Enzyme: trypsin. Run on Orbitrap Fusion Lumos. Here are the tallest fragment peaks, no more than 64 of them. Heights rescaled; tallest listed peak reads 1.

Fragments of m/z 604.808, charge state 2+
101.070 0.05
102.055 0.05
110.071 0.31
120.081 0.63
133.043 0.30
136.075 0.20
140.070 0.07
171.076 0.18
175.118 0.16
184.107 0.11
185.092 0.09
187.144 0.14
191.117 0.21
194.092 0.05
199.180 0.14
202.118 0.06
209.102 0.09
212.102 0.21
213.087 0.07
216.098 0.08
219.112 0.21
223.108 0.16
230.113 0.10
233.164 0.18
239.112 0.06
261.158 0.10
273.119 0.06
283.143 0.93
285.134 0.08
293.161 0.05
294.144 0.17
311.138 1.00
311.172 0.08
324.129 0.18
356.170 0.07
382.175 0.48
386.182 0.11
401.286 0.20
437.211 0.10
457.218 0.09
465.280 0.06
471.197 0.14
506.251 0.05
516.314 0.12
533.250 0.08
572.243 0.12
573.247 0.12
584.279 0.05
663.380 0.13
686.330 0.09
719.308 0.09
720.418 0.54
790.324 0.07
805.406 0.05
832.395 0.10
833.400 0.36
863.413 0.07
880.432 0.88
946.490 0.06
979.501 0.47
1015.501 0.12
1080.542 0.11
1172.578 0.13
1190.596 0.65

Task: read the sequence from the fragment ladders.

For precursor m/z 604.808 and charge 2+: neutral mass 1207.601 Da.

The y series goes from the C-terminus, and its starting value is water plus a proton (19.018):
y1 175.118: +156.100 = R
y3 401.286: +226.168 = maybe L/I + L/I
y4 516.314: +115.028 = D
y5 663.380: +147.066 = F
y7 880.432: +217.052 = maybe C(+57.02) + G; order not shown
y8 979.501: +99.069 = V
y9 1080.542: +101.041 = T
From: last y ion; to: whole peptide (MH+); difference: 128.07 = Q

Putting the steps together: QTV[gap 217.052]FD[gap 226.168]R. This is not a full sequence.

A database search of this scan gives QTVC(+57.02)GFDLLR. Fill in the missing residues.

- C(+57.02)G: calculated 217.052, observed 217.052
- LL: calculated 226.168, observed 226.168
The peptide's calculated mass is 1207.602 Da.

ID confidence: 0.99
Ion assignments:
y1	175.118
y3	401.286
y4	516.314
y5	663.380
y7	880.432
y8	979.501
y9	1080.542
b2	230.113
y7-NH3	863.413
b2-H2O	212.102
b2-NH3	213.087
b3-H2O	311.172
b4-H2O	471.197
a1	101.070
a2	202.118
immonium F	120.081
immonium C(cam)	133.043